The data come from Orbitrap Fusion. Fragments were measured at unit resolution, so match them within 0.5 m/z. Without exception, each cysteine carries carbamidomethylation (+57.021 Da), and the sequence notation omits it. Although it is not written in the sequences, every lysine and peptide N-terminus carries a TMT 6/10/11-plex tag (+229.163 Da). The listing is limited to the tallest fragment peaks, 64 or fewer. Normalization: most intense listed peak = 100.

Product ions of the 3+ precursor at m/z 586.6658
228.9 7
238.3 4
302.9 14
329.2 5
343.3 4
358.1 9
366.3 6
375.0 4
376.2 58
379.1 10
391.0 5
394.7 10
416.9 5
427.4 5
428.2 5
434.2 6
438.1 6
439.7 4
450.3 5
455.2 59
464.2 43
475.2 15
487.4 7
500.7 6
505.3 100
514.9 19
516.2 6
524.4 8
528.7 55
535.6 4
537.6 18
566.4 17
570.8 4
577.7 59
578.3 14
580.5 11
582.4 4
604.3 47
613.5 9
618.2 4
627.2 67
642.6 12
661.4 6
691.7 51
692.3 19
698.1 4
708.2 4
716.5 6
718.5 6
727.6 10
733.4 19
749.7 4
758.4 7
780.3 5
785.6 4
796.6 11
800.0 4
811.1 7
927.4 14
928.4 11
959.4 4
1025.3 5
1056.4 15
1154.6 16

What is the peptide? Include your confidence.
ILALAS[Phospho]FEVEK, probability 99%

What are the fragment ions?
{"y(1)": 376.2, "y(2)": 505.3, "y(3)": 604.3, "y(3)^2": 302.9, "y(4)": 733.4, "y(6)^2": 524.4, "b(1)": 343.3, "b(6)^2": 439.7, "b(8)": 1154.6, "b(8)^2": 577.7, "b(9)^2": 627.2, "b(10)^2": 691.7, "y(6)-H3PO4^2": 475.2, "b(7)-H3PO4^2": 464.2, "b(8)-H3PO4^2": 528.7, "b(9)-H2O^2": 618.2}

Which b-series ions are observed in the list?
b1, b6, b8, b9 and b10.

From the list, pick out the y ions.
y1, y2, y3, y4 and y6.